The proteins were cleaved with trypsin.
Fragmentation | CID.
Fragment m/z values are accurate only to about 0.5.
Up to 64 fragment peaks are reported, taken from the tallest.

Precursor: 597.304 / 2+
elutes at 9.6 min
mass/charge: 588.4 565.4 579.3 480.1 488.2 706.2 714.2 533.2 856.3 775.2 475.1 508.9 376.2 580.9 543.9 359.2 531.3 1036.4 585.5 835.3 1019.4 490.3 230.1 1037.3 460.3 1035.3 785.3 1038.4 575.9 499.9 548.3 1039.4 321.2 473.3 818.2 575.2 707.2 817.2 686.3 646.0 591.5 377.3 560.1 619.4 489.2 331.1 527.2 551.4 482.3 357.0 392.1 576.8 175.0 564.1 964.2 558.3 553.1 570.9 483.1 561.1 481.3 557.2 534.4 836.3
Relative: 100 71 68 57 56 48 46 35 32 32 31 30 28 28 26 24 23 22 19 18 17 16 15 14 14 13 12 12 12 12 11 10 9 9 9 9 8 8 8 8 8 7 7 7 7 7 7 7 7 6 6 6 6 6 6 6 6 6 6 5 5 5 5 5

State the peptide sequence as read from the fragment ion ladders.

Neutral mass 1192.593 Da (precursor m/z 597.304, 2+).

y series, reading in from the C-terminus, initial value water plus a proton (19.018):
y1 175.0: +156.0 = R
y? 480.1: +305.1 = a gap (residues unknown)
y? 706.2: +226.1 = a gap consistent with E + P, or L/I + L/I
y? 835.3: +129.1 = E
Interval from the last y ion to the full peptide (MH+): 358.3 = E with the terminal +229.16

From a start of one proton (1.007), the b ions read from the N-terminal end:
b1 359.2: +358.2 = E with the terminal +229.16
b2 488.2: +129.0 = E
b4 714.2: +226.0 = a gap consistent with E + P, or L/I + L/I
b5 785.3: +71.1 = A
b6 856.3: +71.0 = A
b7 1019.4: +163.1 = Y
Mass difference, last b ion to MH+ minus H2O: 156.2 = R

So far the sequence reads (tmt)-EE<226.0>AAYR, with masses in place of the unread parts.

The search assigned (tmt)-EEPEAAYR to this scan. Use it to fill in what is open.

PE accounts for the 226.0 gap (calc. 226.095).
Its calculated mass is 1192.593 Da, and the precursor gives 1192.593.

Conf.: 99%
Fragment matches:
prec-H2O++	588.4
y4	480.1
b2	488.2
y6	706.2
b4	714.2
b6	856.3
b1	359.2
y7	835.3
b7	1019.4
a2	460.3
b5	785.3
y7-NH3	818.2
y6 isotope	707.2
a4	686.3
b2 isotope	489.2
a1	331.1
y3-NH3	392.1
y1	175.0
y4 isotope	481.3
a3	557.2
y7 isotope	836.3